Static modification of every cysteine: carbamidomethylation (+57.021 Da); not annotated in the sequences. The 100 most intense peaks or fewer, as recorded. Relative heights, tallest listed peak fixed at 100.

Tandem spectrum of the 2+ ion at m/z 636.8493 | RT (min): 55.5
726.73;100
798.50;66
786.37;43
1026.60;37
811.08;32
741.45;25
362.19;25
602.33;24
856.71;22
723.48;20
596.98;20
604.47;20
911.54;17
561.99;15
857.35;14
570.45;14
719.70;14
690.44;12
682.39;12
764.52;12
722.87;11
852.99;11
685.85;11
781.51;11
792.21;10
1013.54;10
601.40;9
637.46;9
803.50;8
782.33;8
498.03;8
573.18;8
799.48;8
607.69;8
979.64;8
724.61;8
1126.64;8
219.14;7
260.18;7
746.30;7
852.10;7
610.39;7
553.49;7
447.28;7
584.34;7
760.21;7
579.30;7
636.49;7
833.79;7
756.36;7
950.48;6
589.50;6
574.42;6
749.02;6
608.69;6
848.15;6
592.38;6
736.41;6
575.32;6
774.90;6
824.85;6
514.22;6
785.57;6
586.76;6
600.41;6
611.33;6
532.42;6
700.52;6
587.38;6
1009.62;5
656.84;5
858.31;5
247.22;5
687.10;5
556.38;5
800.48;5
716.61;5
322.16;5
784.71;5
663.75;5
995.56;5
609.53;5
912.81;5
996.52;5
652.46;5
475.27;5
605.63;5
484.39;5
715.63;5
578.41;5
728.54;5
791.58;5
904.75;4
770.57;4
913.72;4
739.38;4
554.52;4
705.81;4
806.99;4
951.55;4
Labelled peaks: [(260.18, "y2 +IK"), (570.45, "y5 +PNV"), (741.45, "y7 +NG"), (798.50, "y8 +G"), (911.54, "y9 +L"), (1026.60, "y10 +D"), (247.22, "b2 +VF"), (362.19, "b3 +D"), (475.27, "b4 +L"), (532.42, "b5 +G"), (1013.54, "b10"), (1126.64, "b11 +I"), (610.39, "y6-NH3"), (723.48, "y7-H2O"), (781.51, "y8-NH3"), (995.56, "b10-H2O"), (219.14, "a2"), (447.28, "a4"), (724.61, "y7-H2O M+1"), (799.48, "y8 M+1")]
Peptide call: VFDLGNGPNVIK
How sure: almost certain, 99%
Modified residues: none | Theoretical neutral mass: 1271.6874 Da | Error: -2.6 ppm | Bond coverage: 7 of 11 | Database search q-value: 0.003 | Observed mass: 1271.684 Da

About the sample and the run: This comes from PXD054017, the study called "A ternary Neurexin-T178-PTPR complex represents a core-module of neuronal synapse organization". Organisms in this study: Mus musculus and Rattus norvegicus. Sample details: material: brain membrane fraction; treatment: affinity purification with anti-NRX3; method: Orbitrap Elite, CID top10. Digestion: trypsin. Ion dissociation was performed by CID. Fragment m/z values are accurate only to about 0.5.